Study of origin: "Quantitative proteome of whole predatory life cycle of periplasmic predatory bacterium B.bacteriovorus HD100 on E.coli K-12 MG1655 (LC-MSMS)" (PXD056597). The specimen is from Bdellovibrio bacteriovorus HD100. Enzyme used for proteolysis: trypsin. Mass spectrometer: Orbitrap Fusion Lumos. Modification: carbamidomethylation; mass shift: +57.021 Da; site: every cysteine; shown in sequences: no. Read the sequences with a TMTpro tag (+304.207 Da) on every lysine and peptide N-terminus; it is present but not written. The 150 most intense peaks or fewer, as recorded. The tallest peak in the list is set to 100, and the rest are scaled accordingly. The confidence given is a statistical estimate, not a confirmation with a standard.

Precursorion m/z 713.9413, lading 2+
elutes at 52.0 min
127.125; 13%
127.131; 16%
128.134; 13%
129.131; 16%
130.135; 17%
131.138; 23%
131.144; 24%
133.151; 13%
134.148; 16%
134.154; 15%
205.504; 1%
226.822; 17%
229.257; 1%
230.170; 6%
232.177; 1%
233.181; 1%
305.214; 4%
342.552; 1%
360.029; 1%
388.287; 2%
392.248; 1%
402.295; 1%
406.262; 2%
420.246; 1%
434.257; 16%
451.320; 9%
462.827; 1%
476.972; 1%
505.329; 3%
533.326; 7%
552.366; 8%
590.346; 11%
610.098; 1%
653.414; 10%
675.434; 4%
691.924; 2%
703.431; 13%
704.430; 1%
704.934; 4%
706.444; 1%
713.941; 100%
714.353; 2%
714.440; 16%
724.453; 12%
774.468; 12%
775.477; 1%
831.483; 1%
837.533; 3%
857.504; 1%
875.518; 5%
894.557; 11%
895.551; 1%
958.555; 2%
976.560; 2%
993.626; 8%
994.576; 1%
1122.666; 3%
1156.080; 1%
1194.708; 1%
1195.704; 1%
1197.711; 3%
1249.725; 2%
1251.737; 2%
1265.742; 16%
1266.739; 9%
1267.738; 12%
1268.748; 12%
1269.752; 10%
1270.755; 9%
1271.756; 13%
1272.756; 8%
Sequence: EVGIATTK - almost certain
Chemical formula: C51[13C]14H113N11[15N]4O19; Calculated mass: 1425.8688 Da; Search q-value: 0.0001; Protein match: ABC transporter, permease protein (Bd3411, Q6MHX3); Protein positions: 228-235
Annotated peaks:
tag reporter	127.125
tag reporter	127.131
tag reporter	128.134
tag reporter	129.131
tag reporter	130.135
tag reporter	131.138
tag reporter	131.144
tag reporter	133.151
tag reporter	134.148
tag reporter	134.154
cleaved tag	305.214
a1	406.262
b1	434.257
y1	451.320
a2	505.329
b2	533.326
y2	552.366
b3	590.346
y3	653.414
a4	675.434
b4	703.431
b4 isotope	704.430
parent-H2O²⁺	704.934
y4-H2O	706.444
parent²⁺	713.941
parent²⁺ isotope	714.440
y4	724.453
b5	774.468
b5 isotope	775.477
y5	837.533
b6-H2O	857.504
b6	875.518
y6	894.557
b7-H2O	958.555
b7	976.560
y7	993.626